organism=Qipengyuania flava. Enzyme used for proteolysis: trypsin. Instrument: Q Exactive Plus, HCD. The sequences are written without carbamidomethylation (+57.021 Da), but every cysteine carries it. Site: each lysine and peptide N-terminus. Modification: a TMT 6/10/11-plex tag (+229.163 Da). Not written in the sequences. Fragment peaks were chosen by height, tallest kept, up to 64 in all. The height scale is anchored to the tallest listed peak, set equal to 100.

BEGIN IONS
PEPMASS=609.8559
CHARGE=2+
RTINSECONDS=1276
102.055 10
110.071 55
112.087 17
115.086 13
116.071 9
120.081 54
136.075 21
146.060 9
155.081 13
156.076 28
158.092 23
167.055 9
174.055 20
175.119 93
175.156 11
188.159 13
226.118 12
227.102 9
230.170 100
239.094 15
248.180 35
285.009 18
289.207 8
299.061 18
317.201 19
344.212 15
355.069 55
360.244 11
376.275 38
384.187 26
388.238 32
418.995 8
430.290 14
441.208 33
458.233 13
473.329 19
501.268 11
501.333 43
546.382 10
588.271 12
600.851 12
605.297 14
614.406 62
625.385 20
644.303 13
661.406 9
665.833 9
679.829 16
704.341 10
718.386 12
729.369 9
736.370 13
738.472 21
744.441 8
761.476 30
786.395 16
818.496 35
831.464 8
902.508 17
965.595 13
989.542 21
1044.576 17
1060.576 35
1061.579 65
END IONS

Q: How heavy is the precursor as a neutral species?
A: 1217.697 Da; that is (m/z − 1.00728) times 2.

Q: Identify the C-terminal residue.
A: Arginine [R].

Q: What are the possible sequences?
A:
#1 SAILFGPER (high)

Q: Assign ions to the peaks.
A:
102.055	imm E
112.087	imm R-NH3
120.081	imm F
155.081	internal GP
158.092	y1-NH3+
175.119	y1+
227.102	internal PE
230.170	intact tag
289.207	a1+
317.201	b1+
360.244	a2+
384.187	y3-NH3+
388.238	b2+
441.208	y4-NH3+
458.233	y4+
473.329	a3+
588.271	y5-NH3+
600.851	p-H2O++
605.297	y5+
614.406	b4+
718.386	y6+
761.476	b5+
818.496	b6+
831.464	y7+
902.508	y8+

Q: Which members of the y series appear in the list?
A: y1, y4, y5, y6, y7 and y8.

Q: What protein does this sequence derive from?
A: tRNA (cytidine/uridine-2'-O-)-methyltransferase TrmJ (trmJ, A0A5P6NC52), residues 112 to 120; number of other genes with the same peptide: 1.